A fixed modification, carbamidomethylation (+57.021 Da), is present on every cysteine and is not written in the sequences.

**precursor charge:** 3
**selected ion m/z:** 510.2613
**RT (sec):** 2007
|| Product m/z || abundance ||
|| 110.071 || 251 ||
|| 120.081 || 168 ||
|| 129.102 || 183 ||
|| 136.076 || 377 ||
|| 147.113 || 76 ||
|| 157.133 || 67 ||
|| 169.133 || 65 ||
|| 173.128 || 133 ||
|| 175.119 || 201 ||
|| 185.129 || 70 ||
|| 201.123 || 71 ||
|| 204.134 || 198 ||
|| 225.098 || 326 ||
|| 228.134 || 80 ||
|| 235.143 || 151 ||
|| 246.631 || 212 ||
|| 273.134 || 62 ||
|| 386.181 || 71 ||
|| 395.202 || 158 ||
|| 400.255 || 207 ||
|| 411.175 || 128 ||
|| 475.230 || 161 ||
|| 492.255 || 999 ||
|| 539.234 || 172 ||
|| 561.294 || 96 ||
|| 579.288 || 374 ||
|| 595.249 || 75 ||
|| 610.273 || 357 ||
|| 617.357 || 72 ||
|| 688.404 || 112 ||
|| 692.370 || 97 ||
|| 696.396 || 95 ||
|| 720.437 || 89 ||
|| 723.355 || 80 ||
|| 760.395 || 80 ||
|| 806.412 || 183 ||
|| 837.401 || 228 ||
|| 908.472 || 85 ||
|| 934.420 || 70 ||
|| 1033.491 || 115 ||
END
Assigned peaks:
ion	m/z
y1	175.12
y3	395.20
y4	492.26
y4++	246.63
y5	579.29
y6	692.37
y7	806.41
b2	225.10
b3	411.18
b4	539.23
b5	610.27
b6	723.36
b7	837.40
y4-NH3	475.23
int(AL-CO)	157.13
int(LS-CO)	173.13
int(AL)	185.13
int(LS)	201.12
int(LN)	228.13
int(WQA)	386.18
imm H	110.07
imm Y	136.08
Hits:
* SHWQALNLSPGYR (high, 99%)
Modifications: none
Matched intensity: 71%
Backbone bonds with an ion: 10 of 12
Observed mass: 1527.762 Da
Order not fixed by the main ion series: S1-H2, G11-Y12

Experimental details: The enzyme used for digestion was trypsin. Spectra were acquired by HCD fragmentation; the instrument was Q Exactive.